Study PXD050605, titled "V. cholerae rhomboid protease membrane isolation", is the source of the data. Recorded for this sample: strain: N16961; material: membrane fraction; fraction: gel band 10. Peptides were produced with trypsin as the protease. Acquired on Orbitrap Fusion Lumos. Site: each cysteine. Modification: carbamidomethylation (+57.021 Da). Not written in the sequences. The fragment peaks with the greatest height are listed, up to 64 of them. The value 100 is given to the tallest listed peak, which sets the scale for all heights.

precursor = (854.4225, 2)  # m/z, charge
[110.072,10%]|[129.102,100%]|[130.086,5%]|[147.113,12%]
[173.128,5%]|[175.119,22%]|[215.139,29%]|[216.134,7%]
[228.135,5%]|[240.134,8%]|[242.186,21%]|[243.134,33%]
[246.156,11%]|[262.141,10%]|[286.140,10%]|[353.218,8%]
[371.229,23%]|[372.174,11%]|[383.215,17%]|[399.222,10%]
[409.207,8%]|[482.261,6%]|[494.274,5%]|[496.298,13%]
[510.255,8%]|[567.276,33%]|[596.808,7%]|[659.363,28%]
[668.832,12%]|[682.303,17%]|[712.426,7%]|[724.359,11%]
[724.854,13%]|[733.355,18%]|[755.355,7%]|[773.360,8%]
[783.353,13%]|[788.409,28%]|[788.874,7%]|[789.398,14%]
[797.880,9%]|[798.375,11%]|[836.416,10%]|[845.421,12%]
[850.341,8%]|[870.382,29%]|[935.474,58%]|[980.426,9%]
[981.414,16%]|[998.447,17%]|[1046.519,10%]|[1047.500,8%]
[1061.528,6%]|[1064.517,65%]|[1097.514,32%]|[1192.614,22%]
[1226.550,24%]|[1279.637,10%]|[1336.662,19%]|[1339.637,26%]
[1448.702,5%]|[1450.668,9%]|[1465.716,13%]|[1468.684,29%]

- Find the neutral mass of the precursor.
  1706.830 Da, obtained as 2 × (m/z − 1.00728).

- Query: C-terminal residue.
  Arginine, symbol R.

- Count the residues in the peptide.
  Length: 14 residues.

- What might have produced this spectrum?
    LEEGSKEFEYLHAR [very strong, 99%]

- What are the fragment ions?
  y(1) (175.119), y(2) (246.156), y(3) (383.215), y(4) (496.298), y(5) (659.363), y(6) (788.409), y(7) (935.474), y(8) (1064.517), y(9) (1192.614), y(9)++ (596.808), y(10) (1279.637), y(11) (1336.662), y(11)++ (668.832), y(12) (1465.716), y(12)++ (733.355), y(13)++ (797.880), b(2) (243.134), b(3) (372.174), b(7) (773.360), y(8)-H2O (1046.519), y(8)-NH3 (1047.500), y(12)-H2O++ (724.359), y(12)-NH3++ (724.854), y(13)-H2O++ (788.874), b(7)-H2O (755.355), a(2) (215.139), parent-H2O++ (845.421), int. SK (216.134), imm(H) (110.072), y(13)++ isotope (798.375)